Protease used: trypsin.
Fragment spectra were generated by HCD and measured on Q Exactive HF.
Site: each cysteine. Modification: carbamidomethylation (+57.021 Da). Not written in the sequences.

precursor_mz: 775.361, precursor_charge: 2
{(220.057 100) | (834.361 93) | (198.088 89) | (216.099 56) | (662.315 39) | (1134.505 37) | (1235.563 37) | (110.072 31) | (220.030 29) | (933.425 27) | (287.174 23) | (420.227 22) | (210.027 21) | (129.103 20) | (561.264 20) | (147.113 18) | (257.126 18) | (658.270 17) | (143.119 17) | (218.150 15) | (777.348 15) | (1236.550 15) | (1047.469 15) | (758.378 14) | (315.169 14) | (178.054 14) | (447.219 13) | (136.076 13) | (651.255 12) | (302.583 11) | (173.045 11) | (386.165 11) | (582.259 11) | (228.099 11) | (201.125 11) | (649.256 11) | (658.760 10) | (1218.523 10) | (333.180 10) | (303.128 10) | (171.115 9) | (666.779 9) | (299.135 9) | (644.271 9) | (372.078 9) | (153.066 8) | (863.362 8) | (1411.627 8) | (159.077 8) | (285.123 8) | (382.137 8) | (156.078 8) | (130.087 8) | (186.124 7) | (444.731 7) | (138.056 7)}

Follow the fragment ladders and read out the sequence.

The precursor is at m/z 775.361, its charge is 2+, and its neutral mass is 1548.707 Da.

y ladder as read from the C-terminus, with water plus a proton (19.018) as the base:
y1 147.113: +128.095 = K
y2 218.150: +71.037 = A
y3 333.180: +115.030 = D
y4 447.219: +114.039 = N
y5 561.264: +114.045 = N
y6 662.315: +101.051 = T
y7 777.348: +115.033 = D
y8 834.361: +57.013 = G
y9 933.425: +99.064 = V
y10 1047.469: +114.044 = N
y11 1134.505: +87.036 = S
y12 1235.563: +101.058 = T
Last y -> MH+ (whole peptide): 314.15 = a gap that could be Q + W

The b series is read from the N-terminus and starts from a proton (1.007):
b? 216.099: +215.092 = a gap that could be N + T, or Q + S
b? 315.169: +99.070 = V

These steps get as far as (215.092 Da)VTSNVGDTNNDAK, leaving the gaps open.

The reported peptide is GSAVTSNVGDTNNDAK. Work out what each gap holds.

GSA weighs 215.091, for the gap of 215.092.
The peptide's calculated mass is 1548.702 Da.

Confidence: 99%
Explained peaks: 147.113 y1, 218.150 y2, 333.180 y3, 447.219 y4, 561.264 y5, 662.315 y6, 777.348 y7, 834.361 y8, 933.425 y9, 1047.469 y10, 1134.505 y11, 1235.563 y12, 216.099 b3, 315.169 b4, 129.103 y1-H2O, 130.087 y1-NH3, 201.125 y2-NH3, 1218.523 y12-NH3, 198.088 b3-H2O, 287.174 a4, 143.119 int AV-CO, 159.077 int SA, 171.115 int AV, 285.123 int TSN-H2O, 303.128 int TSN, 386.165 int NVGD